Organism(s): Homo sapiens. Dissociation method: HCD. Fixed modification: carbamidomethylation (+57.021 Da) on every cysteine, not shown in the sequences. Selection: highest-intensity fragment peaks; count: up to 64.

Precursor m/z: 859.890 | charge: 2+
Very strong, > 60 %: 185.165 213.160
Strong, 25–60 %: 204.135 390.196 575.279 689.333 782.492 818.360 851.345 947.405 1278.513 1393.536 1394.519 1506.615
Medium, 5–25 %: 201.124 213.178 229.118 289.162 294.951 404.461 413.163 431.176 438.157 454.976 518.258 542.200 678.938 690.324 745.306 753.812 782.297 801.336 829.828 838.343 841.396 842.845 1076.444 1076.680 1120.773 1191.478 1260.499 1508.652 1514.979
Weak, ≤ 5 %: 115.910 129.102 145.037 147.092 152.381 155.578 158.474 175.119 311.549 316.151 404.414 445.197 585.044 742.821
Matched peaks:
- y2 +GK, 204.135
- y4 +GE, 390.196
- y5 +Q, 518.258
- y6 +G, 575.279
- y8 +EN, 818.360
- y9 +E, 947.405
- y10 +E, 1076.444
- y11 +D, 1191.478
- y12 +S, 1278.513
- y13 +D, 1393.536
- y14 +L, 1506.615
- y14++, 753.812
- b2 +LV, 213.160
- y1-H2O, 129.102
- y3-NH3, 316.151
- y8-NH3, 801.336
- y12-H2O, 1260.499
- y14-NH3++, 745.306
- a2, 185.165
- internal-LD-CO, 201.124
- internal-LD, 229.118
- internal-LDSD, 431.176
Top hit: LVLDSDEEENGQGEGK
Match probability: 0.99
Other contenders: -
PTMs: none
Intensity explained: 64%
From protein: TERF1-interacting nuclear factor 2 (TINF2, Q9BSI4)
Residues: 392-407
Protein's organism: Homo sapiens